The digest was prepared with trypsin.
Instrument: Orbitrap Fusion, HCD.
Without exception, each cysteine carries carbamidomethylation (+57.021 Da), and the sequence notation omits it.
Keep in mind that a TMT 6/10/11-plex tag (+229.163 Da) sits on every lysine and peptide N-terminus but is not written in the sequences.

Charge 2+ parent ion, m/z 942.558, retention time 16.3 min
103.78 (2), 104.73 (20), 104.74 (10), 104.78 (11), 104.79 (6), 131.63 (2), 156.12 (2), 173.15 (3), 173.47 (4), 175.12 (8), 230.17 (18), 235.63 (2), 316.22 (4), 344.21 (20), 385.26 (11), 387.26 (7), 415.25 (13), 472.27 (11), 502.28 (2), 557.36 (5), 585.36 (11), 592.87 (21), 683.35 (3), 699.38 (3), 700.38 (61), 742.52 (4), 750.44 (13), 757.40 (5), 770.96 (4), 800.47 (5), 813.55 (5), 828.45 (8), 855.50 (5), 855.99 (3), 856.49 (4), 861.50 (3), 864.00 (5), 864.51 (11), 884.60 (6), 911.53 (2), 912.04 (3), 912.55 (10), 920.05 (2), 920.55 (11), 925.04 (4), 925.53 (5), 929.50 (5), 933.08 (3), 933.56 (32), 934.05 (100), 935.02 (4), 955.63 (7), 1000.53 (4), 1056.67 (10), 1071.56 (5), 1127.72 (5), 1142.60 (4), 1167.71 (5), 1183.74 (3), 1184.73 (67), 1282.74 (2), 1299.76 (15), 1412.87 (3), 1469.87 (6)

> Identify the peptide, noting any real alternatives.
NAGLN(deam)GATAAAKPLR
Confidence: 0.99

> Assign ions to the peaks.
y1 175.12, tag ion 230.17, a1 316.22, b1 344.21, y3 385.26, a2 387.26, b2 415.25, b3 472.27, a4 557.36, b4 585.36, y10^2+ 592.87, b5-NH3 683.35, b5 700.38, y4 742.52, b12^2+ 750.44, b6 757.40, y14^2+ 770.96, y5 813.55, b7 828.45, b14^2+ 855.50, y6 884.60, b8 929.50, prec-H2O^2+ 933.56, prec-NH3^2+ 934.05, y7 955.63, b9 1000.53, y8 1056.67, b10 1071.56, y9 1127.72, b11 1142.60, y10-NH3 1167.71, y10 1184.73, y11-NH3 1282.74, y11 1299.76, y13 1469.87

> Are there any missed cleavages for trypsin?
Zero missed sites.

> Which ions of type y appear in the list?
y1, y3, y4, y5, y6, y7, y8, y9, y10, y11, y13 and y14.

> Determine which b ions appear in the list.
b1, b2, b3, b4, b5, b6, b7, b8, b9, b10, b11, b12 and b14.

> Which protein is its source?
Uncharacterized protein (CHLRE_09g392867v5, A0A2K3DCH9), residues 2696 to 2710; the same sequence is also encoded elsewhere (other genes: 1).